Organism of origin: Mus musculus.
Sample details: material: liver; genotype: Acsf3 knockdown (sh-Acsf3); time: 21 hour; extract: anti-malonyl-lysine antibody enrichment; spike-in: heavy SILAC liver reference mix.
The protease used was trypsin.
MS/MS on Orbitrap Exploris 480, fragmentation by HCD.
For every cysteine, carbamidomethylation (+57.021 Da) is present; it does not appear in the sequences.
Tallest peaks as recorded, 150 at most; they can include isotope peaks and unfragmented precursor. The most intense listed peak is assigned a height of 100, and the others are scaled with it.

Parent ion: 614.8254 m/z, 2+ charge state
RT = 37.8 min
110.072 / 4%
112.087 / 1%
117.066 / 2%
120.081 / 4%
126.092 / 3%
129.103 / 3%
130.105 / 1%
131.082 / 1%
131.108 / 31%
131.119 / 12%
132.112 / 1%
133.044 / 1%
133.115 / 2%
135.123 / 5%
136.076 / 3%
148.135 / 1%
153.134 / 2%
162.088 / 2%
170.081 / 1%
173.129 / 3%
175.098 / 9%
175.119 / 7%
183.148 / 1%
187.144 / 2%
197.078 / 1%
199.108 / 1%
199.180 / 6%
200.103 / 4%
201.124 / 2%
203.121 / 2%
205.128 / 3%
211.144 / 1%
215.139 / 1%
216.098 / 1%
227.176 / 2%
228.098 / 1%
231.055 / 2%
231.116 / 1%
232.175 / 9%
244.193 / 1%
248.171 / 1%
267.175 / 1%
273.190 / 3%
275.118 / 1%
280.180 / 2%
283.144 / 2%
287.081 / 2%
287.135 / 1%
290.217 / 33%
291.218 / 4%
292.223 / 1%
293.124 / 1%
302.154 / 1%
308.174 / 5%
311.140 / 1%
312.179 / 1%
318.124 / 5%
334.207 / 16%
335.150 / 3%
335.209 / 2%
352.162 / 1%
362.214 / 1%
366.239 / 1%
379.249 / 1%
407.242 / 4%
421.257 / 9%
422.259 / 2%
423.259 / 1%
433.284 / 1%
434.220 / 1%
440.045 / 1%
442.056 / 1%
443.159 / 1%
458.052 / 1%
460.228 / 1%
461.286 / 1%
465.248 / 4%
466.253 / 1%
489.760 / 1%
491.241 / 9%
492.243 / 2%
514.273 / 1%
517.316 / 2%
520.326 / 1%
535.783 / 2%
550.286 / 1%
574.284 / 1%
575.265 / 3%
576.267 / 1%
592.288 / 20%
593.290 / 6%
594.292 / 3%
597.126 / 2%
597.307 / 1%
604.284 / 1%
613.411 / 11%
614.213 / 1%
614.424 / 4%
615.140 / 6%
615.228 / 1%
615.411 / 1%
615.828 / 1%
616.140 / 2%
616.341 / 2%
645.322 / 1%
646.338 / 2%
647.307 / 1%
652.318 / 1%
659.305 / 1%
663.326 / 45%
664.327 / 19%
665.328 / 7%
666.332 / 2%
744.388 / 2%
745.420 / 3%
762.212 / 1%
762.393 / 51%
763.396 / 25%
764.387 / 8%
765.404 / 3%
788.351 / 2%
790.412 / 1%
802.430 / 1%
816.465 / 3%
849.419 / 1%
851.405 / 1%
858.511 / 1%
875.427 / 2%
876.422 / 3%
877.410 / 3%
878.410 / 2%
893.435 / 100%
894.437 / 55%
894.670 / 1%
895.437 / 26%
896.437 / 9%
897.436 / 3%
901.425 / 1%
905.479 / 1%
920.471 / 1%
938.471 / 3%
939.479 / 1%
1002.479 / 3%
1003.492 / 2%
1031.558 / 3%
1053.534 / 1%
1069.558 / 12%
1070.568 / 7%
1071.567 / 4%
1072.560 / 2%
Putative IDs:
1) LITLEEEM[+15.9949]TK[+6.0201] [30%]
Neutral mass: 1227.636 Da
Peak annotations:
153.134	y1
659.305	y5
788.351	y6
901.425	y7
1002.479	y8
227.176	b2
135.123	y1-H2O
199.180	a2